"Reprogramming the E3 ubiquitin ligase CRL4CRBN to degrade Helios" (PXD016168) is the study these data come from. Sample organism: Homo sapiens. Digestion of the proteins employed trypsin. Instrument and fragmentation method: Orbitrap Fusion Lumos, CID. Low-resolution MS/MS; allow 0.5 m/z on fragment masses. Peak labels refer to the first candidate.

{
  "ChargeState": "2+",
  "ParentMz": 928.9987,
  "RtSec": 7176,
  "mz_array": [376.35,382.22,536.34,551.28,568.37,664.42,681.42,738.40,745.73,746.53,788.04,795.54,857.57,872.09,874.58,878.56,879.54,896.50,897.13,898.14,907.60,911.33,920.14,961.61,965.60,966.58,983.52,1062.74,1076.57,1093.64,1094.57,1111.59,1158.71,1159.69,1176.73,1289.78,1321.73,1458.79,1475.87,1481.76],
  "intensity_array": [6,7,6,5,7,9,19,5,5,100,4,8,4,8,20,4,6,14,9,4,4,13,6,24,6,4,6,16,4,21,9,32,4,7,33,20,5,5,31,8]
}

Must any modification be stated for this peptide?
Yes, it is modified: carbamidomethylation on C13 and a TMT 6/10/11-plex tag on K14.

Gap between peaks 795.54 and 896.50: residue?
The gap is 100.96, which matches threonine (T), residue mass 101.05.

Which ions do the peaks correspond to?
[(746.53, "y4"), (1176.73, "y8"), (1111.59, "b10"), (1475.87, "y10"), (961.61, "y6"), (1093.64, "b10-H2O"), (1289.78, "y9"), (874.58, "y5"), (681.42, "b6"), (1062.74, "y7"), (896.50, "b8"), (664.42, "b6-NH3"), (872.09, "y13^2"), (1481.76, "b13"), (795.54, "b7"), (568.37, "b5"), (382.22, "b4"), (1159.69, "y8-NH3"), (965.60, "b9-H2O"), (983.52, "b9"), (536.34, "y2"), (920.14, "prec-H2O^2"), (376.35, "y1"), (879.54, "b8-NH3"), (551.28, "b5-NH3"), (1458.79, "y10-NH3"), (738.40, "y10^2"), (1321.73, "b12"), (878.56, "b8-H2O"), (1158.71, "y8-H2O"), (788.04, "y11^2"), (857.57, "y5-NH3")]

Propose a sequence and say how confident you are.
NPAVWLNTSQPLC(cam)K(tmt)
Estimated probability: 99%

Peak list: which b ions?
b4, b5, b6, b7, b8, b9, b10, b12 and b13.

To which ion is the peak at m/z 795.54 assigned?
The ion b7 gives the peak at m/z 795.54; it corresponds to the first 7 residues (NPAVWLN), charge 1+.